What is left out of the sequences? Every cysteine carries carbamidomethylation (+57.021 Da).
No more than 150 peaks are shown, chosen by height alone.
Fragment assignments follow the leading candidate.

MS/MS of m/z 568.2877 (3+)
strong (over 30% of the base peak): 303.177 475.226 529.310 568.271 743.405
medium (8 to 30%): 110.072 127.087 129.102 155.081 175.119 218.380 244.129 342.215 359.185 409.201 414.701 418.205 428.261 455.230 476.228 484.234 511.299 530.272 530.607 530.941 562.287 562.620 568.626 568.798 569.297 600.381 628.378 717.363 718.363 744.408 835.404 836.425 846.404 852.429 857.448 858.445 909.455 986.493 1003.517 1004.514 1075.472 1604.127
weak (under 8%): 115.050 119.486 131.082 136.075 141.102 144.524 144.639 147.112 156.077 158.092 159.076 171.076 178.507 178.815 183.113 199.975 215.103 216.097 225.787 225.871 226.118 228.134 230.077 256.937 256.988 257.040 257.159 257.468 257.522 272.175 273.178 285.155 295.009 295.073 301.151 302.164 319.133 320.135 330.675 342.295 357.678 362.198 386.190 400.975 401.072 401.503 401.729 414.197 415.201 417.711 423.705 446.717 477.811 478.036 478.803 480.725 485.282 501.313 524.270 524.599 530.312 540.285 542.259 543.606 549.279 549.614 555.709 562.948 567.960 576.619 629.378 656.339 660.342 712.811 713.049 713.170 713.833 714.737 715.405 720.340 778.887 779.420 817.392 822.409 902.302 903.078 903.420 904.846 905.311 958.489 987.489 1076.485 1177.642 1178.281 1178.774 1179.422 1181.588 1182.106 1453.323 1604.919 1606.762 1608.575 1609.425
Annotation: {"175.119": "y1 +R", "303.177": "y3 +GA", "418.205": "y4 +D", "475.226": "y5 +G", "717.363": "y6 +K[GG]", "359.185": "y6++", "846.404": "y7 +E", "423.705": "y7++", "480.725": "y8++ +N", "1075.472": "y9 +D", "158.092": "b3++ +RAS", "428.261": "b4 +L", "529.310": "b5 +T", "628.378": "b6 +V", "743.405": "b7 +D", "857.448": "b8 +N", "986.493": "b9 +E", "414.701": "y7-H2O++", "511.299": "b5-H2O", "720.340": "b13-H2O++", "501.313": "a5", "600.381": "a6", "715.405": "a7", "958.489": "a9", "562.287": "precursor-H2O+++", "131.082": "internal AS-CO", "159.076": "internal AS", "215.103": "internal VD", "230.077": "internal DN", "415.201": "y7-H2O++ M+1", "476.228": "y5 M+1", "530.312": "b5 M+1", "562.620": "precursor-H2O+++ M+1", "629.378": "b6 M+1", "718.363": "y6 M+1", "744.408": "b7 M+1", "858.445": "b8 M+1", "987.489": "b9 M+1"}
Interpretation: RASLTVDNEK[GG]GDGAR (0.99)
Modified residues: a diglycine remnant of ubiquitin on K10 | Chemical formula: C67H115N25O27 | Monoisotopic mass: 1701.8394 Da | Precursor error: +1.1 ppm | Explained intensity: 41% | From protein: Peroxisomal biogenesis protein (Peroxin) (A0A0F7SEH0) | Protein positions: 179-193 | Neutral mass: 1701.841 Da | Order taken from the database: R1-S3, G13-A14

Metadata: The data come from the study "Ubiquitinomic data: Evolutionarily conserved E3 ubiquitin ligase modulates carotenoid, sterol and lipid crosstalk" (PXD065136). Source species: Phaffia rhodozyma. The study asks how the E3 ubiquitin ligase PTR1 regulates carotenoid, sterol and lipid metabolism in the astaxanthin-producing yeast Xanthophyllomyces dendrorhous. Ubiquitinated peptides from wild-type strain CBS 6938 cells were compared with those from a PTR1-disrupted mutant. Sample details: strain: CBS 6938; material: cells; time: 12 h culture; extract: K-ε-GG ubiquitin remnant peptide enrichment. The sample was digested using trypsin. These are HCD spectra acquired on Q Exactive HF-X.